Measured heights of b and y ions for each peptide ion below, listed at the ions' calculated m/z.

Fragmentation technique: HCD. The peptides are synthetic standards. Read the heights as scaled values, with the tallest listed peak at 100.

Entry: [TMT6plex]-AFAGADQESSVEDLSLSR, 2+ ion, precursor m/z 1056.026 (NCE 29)
175.119:22% [y(1)]
301.207:56% [b(1)]
448.276:44% [b(2)]
462.267:11% [y(4)]
519.313:33% [b(3)]
575.351:100% [y(5)]
647.371:22% [b(5)]
690.378:22% [y(6)]
762.398:78% [b(6)]
890.457:11% [b(7)]
1019.500:22% [b(8)]
1092.553:22% [y(10)]
1349.654:44% [y(12)]
1421.675:11% [b(12)]
1464.681:11% [y(13)]
1536.702:44% [b(13)]
1592.740:22% [y(15)]
1663.777:22% [y(16)]
1810.845:22% [y(17)]

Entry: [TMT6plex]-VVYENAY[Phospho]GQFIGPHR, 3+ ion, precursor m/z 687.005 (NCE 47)
175.119:57% [y(1)]
205.119:4% [y(3)++]
312.178:5% [y(2)]
329.239:92% [b(1)]
409.231:12% [y(3)]
428.307:100% [b(2)]
466.252:56% [y(4)]
579.336:20% [y(5)]
591.370:51% [b(3)]
720.413:44% [b(4)]
726.405:14% [y(6)]
834.456:25% [b(5)]
905.493:9% [b(6)]
911.485:8% [y(8)]

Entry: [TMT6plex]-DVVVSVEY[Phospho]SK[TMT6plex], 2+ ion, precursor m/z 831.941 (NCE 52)
345.197:100% [b(1)]
376.276:7% [y(1)]
444.266:40% [b(2)]
463.308:4% [y(2)]
543.334:20% [b(3)]
642.402:6% [b(4)]
729.434:3% [b(5)]

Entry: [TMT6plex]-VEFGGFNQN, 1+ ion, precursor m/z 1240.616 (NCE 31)
329.239:41% [b(1)]
375.162:3% [y(3)]
458.281:100% [b(2)]
605.350:49% [b(3)]
662.371:41% [b(4)]
719.393:53% [b(5)]
783.342:6% [y(7)]
866.461:54% [b(6)]
912.385:5% [y(8)]
980.504:72% [b(7)]
1108.562:55% [b(8)]

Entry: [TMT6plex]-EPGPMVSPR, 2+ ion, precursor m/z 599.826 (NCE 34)
175.119:18% [y(1)]
272.172:9% [y(2)]
343.686:2% [y(6)++]
359.213:96% [b(1)]
420.723:5% [y(8)++]
456.266:4% [b(2)]
458.272:3% [y(4)]
513.287:8% [b(3)]
589.313:1% [y(5)]
686.365:3% [y(6)]
741.380:13% [b(5)]
743.387:5% [y(7)]
840.440:100% [y(8)]
927.481:12% [b(7)]
1024.533:1% [b(8)]